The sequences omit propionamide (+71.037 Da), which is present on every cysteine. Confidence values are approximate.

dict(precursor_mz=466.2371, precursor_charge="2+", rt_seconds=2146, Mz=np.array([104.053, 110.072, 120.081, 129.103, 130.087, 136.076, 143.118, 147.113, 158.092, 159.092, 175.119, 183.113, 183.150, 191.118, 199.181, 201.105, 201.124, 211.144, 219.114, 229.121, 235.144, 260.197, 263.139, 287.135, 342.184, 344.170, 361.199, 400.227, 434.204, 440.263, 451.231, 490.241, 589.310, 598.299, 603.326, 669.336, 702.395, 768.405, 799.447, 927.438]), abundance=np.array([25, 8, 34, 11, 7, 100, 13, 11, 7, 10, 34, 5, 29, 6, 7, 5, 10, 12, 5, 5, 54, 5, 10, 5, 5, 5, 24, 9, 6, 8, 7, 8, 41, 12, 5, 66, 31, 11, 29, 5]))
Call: YVAFFER
Estimated confidence: high, 99%
Monoisotopic mass: 930.4600 Da
Mass error: -0.3 ppm
Matched intensity: 52%
Bond coverage: 5 of 6
Observed mass: 930.460 Da
Residues whose order the peaks leave open: F5-E6
Ion assignments:
120.081: F immonium
136.076: Y immonium
158.092: y_1-NH3
175.119: y_1
191.118: AF-CO internal
219.114: AF internal
235.144: a_2
263.139: b_2
287.135: y_2-NH3
434.204: y_3-NH3
451.231: y_3
598.299: y_4
669.336: y_5
768.405: y_6

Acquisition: Protease for the digest: trypsin. Spectrometer: Q Exactive.